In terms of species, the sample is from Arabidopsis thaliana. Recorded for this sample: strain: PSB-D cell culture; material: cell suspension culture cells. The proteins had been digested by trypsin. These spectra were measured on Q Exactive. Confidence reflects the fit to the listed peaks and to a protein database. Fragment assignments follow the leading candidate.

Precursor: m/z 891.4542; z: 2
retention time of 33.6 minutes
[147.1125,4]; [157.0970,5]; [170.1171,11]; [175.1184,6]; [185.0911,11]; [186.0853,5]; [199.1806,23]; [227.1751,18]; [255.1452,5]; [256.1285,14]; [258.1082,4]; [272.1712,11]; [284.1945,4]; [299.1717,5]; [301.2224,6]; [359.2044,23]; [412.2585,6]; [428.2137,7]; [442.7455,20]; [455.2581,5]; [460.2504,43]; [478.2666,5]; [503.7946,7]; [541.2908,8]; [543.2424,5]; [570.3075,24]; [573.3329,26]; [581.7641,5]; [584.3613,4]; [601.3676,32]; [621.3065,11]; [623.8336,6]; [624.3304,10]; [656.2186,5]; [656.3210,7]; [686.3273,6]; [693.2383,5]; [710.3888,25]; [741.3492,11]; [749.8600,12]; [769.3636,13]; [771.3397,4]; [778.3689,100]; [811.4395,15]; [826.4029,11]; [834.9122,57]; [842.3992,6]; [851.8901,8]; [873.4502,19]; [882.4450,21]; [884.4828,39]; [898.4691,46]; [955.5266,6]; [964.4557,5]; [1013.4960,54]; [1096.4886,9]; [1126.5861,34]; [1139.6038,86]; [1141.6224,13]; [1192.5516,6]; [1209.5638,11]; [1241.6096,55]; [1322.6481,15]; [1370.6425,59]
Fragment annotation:
175.1184  y1
272.1712  y2
359.2044  y3
460.2504  y4
573.3329  y5
710.3888  y6
811.4395  y7
898.4691  y8
1013.4960  y9
1126.5861  y10
1241.6096  y11
621.3065  y11++
1370.6425  y12
749.8600  y13++
778.3689  y14++
834.9122  y15++
227.1751  b2
284.1945  b3
412.2585  b4
541.2908  b5
656.3210  b6
1209.5638  b11
1322.6481  b12
255.1452  y2-NH3
741.3492  y13-NH3++
769.3636  y14-H2O++
826.4029  y15-NH3++
1192.5516  b11-NH3
199.1806  a2
882.4450  precursor-H2O++
157.0970  int(SP-CO)
185.0911  int(SP)
186.0853  int(GQ)
258.1082  int(QE)
299.1717  int(LGQ)
428.2137  int(LGQE)
Call: ILGQEDLDSTHITSPR [99%]
Elemental formula: C75H124N22O28
Theoretical neutral mass: 1780.8955 Da
Share of listed intensity explained: 68%
Backbone bonds with an ion: 15 of 15
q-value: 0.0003
Observed mass: 1780.894 Da